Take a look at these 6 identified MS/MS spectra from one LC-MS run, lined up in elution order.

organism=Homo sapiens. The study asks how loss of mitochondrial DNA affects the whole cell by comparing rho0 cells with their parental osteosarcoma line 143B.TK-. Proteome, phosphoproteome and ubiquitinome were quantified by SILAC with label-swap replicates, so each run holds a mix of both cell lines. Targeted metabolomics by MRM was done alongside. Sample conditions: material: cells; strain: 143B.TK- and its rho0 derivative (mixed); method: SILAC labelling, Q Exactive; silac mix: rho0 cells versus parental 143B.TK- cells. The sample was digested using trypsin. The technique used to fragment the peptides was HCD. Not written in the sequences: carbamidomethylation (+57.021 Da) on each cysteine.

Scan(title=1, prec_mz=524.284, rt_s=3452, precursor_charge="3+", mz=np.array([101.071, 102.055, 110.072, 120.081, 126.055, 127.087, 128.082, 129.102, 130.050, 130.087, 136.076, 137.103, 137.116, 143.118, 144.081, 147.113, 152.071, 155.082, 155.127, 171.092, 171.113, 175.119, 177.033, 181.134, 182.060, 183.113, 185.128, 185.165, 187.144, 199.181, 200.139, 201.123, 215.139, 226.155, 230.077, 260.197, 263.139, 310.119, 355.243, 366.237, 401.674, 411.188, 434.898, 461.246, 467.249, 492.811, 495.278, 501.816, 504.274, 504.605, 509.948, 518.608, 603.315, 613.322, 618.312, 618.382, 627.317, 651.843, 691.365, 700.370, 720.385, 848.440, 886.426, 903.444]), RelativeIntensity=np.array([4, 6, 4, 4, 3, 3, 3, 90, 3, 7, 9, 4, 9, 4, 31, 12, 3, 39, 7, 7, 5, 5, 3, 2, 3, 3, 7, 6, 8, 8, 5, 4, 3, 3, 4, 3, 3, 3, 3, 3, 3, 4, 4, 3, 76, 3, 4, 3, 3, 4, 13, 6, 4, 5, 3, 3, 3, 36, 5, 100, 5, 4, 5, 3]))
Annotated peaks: [(102.055, "E immonium"), (129.102, "y1-H2O"), (130.087, "y1-NH3"), (147.113, "y1"), (260.197, "y2"), (366.237, "y6++"), (411.188, "internal PPTD"), (434.898, "y11+++"), (467.249, "y12+++"), (495.278, "y8++"), (518.608, "p-NH3+++"), (603.315, "y10++"), (618.382, "y5"), (651.843, "y11++"), (691.365, "y12-H2O++"), (700.370, "y12++")]
Sequences that fit: {"[Carbamyl]-KPPTDEELKETIK": "highly likely, 85%", "K[Carbamyl]PPTDEELKETIK": "less likely, 10%"}
Positional isomers that this scan does not fully resolve.
Modified residues: carbamylation on the N-terminus | Matched intensity: 57% | Species: Homo sapiens

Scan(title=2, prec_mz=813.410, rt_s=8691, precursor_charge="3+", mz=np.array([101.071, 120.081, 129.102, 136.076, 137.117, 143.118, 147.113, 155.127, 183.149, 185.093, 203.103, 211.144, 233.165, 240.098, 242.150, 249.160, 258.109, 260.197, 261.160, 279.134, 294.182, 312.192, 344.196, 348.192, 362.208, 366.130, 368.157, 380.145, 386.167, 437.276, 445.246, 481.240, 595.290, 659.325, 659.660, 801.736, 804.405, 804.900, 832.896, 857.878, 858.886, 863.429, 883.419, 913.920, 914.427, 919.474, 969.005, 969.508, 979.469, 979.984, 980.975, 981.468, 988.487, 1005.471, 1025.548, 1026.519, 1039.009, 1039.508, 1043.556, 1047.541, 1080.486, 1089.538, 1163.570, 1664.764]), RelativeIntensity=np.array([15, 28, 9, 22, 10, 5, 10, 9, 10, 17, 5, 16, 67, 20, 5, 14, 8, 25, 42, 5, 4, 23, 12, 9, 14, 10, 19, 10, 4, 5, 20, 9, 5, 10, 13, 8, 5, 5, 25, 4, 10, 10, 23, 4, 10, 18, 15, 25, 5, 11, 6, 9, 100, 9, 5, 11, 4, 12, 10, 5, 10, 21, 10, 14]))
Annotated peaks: [(101.071, "Q immonium"), (120.081, "F immonium"), (129.102, "y1-H2O"), (136.076, "Y immonium"), (147.113, "y1"), (183.149, "internal PL-CO"), (185.093, "internal PS"), (203.103, "internal TT"), (211.144, "internal PL"), (233.165, "a2"), (260.197, "y2"), (261.160, "b2"), (294.182, "internal TPL-H2O"), (312.192, "internal TPL"), (344.196, "b3-H2O"), (362.208, "b3"), (445.246, "b4-H2O"), (595.290, "y10++"), (832.896, "y14++"), (883.419, "y15++"), (979.984, "y17-NH3++"), (988.487, "y17++"), (1026.519, "y9"), (1039.009, "y18++"), (1089.538, "y19++")]
Sequences that fit: {"IFTTPLTPSQYYSGSKYEDLK": "highly likely, 90%"}
Modified residues: none | Matched intensity: 59% | Species: Homo sapiens

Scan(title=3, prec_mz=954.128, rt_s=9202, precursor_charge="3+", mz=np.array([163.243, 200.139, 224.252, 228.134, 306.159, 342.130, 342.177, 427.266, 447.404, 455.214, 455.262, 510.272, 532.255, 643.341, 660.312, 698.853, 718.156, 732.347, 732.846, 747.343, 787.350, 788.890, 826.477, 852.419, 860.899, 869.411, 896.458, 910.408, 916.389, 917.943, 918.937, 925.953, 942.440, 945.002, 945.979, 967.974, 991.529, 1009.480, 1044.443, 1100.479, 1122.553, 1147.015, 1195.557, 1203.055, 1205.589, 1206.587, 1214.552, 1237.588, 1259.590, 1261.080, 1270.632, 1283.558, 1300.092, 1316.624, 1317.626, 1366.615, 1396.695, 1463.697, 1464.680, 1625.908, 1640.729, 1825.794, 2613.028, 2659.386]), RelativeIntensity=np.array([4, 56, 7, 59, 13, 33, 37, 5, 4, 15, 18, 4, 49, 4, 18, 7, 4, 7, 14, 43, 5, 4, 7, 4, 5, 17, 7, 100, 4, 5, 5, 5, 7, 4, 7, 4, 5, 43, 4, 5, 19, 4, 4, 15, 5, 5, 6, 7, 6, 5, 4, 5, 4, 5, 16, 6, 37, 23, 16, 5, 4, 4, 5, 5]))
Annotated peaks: [(200.139, "a2"), (228.134, "b2"), (306.159, "y2"), (342.130, "internal PED"), (342.177, "b3"), (427.266, "a4"), (455.214, "internal PEDL"), (455.262, "b4"), (532.255, "y4"), (660.312, "y5"), (698.853, "b12++"), (732.347, "y12++"), (732.846, "y12++ isotope"), (747.343, "y6"), (860.899, "b15-NH3++"), (869.411, "b15++"), (910.408, "y7"), (925.953, "b16++"), (991.529, "b9"), (1009.480, "y8"), (1122.553, "y9"), (1203.055, "y20++"), (1237.588, "y10"), (1259.590, "y21++"), (1316.624, "y22++"), (1366.615, "y11"), (1396.695, "b12"), (1463.697, "y12")]
Sequences that fit: {"NLNIINTHAYNQPEDLVYSQPEMR picked at isotope +1": "highly likely, 90%"}
Modified residues: none | Matched intensity: 77% | Species: Homo sapiens

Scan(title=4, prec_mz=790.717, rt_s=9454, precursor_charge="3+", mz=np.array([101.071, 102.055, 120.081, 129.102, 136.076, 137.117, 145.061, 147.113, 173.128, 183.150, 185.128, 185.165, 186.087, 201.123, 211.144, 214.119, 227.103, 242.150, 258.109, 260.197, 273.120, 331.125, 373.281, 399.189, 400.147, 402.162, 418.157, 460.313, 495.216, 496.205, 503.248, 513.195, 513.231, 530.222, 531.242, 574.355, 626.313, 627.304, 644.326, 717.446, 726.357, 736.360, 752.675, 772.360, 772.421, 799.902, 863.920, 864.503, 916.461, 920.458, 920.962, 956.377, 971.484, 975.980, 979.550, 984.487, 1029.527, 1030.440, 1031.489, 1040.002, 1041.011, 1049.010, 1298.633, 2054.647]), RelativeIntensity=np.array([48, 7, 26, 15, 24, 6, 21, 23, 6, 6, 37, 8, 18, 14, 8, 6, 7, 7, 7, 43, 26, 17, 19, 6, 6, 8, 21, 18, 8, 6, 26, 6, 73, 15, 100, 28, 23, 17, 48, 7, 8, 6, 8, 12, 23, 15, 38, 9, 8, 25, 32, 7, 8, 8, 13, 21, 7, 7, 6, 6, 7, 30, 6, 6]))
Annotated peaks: [(101.071, "Q immonium"), (102.055, "E immonium"), (120.081, "F immonium"), (129.102, "y1-H2O"), (145.061, "b2"), (147.113, "y1"), (260.197, "y2"), (273.120, "b3"), (373.281, "y3"), (402.162, "b4"), (460.313, "y4"), (513.195, "b5-NH3"), (513.231, "b9-H2O++"), (530.222, "b5"), (717.446, "y7"), (863.920, "y15++"), (920.458, "y16++"), (920.962, "y16++ isotope"), (975.980, "y17-NH3++"), (979.550, "y9"), (984.487, "y17++"), (1040.002, "y18-H2O++"), (1049.010, "y18++")]
Sequences that fit: {"SGQEQIEDRDTMDFSGLSLIK picked at isotope +1": "highly likely, 90%"}
Modified residues: none | Matched intensity: 47% | Species: Homo sapiens

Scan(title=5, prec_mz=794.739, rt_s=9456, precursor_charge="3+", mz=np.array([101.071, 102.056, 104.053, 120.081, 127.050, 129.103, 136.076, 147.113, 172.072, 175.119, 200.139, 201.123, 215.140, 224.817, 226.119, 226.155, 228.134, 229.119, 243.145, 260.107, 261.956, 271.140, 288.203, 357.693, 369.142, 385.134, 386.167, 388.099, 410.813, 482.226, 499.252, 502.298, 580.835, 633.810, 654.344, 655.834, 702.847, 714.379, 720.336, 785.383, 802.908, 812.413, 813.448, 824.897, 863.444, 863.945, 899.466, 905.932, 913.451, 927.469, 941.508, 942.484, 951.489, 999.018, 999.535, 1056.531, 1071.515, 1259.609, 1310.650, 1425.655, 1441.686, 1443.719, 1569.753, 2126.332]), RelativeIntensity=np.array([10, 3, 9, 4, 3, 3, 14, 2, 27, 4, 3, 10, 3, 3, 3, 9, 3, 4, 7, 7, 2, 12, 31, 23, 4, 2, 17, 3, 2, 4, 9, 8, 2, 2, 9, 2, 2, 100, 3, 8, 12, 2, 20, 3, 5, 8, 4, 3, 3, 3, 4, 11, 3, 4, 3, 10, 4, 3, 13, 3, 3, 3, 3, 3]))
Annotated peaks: [(101.071, "Q immonium"), (102.056, "E immonium"), (104.053, "M immonium"), (172.072, "b2"), (175.119, "y1"), (200.139, "internal QV-CO"), (201.123, "internal IS"), (226.155, "internal PK"), (228.134, "internal QV"), (229.119, "internal DI"), (243.145, "a3"), (260.107, "internal MQ"), (271.140, "b3"), (288.203, "y2"), (357.693, "y6++"), (369.142, "b4-NH3"), (386.167, "b4"), (482.226, "b5-NH3"), (499.252, "b5"), (502.298, "y4"), (654.344, "internal PKIEGE"), (655.834, "b13++"), (714.379, "y6"), (785.383, "b15++"), (813.448, "y7"), (863.444, "y15++"), (863.945, "y15++ isotope"), (941.508, "y8"), (942.484, "y17++"), (999.018, "y18++"), (1056.531, "y19++"), (1310.650, "b13"), (1569.753, "b15")]
Sequences that fit: {"GNVDISAPKIEGEMQVPDVDIR": "almost certain, 99%"}
Modified residues: none | Matched intensity: 79% | Species: Homo sapiens

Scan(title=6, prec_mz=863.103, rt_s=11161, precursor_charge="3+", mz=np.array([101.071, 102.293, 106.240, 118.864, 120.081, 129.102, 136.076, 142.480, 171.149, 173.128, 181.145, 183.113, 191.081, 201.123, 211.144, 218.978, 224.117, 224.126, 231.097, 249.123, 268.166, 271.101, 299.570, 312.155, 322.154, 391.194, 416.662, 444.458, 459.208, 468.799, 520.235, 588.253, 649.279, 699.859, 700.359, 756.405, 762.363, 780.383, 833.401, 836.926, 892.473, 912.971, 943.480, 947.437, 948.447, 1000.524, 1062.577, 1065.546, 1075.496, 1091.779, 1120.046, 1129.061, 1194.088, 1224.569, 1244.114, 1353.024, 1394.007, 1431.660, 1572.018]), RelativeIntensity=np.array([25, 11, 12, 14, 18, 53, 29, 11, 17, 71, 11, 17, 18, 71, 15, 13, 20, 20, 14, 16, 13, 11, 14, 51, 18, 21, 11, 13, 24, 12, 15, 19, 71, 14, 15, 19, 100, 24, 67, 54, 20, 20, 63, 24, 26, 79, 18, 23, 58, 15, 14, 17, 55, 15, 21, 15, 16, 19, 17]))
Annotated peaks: [(101.071, "Q immonium"), (173.128, "a2"), (183.113, "b2-H2O"), (201.123, "b2"), (231.097, "internal TE"), (312.155, "b3-H2O"), (391.194, "y3"), (459.208, "b4"), (520.235, "y4"), (588.253, "b5"), (649.279, "y5"), (699.859, "b12++"), (700.359, "b12++ isotope"), (756.405, "b13++"), (762.363, "y6"), (780.383, "y13++"), (833.401, "y7"), (836.926, "y14++"), (912.971, "b16++"), (943.480, "y16++"), (947.437, "y8"), (948.447, "y8 isotope"), (1075.496, "y9"), (1120.046, "y19-H2O++"), (1129.061, "y19++"), (1244.114, "y21++"), (1431.660, "y12")]
Sequences that fit: {"VTEEEINVLKQDLQNALEESER picked at isotope +1": "highly likely, 90%"}
Modified residues: none | Matched intensity: 60% | Species: Homo sapiens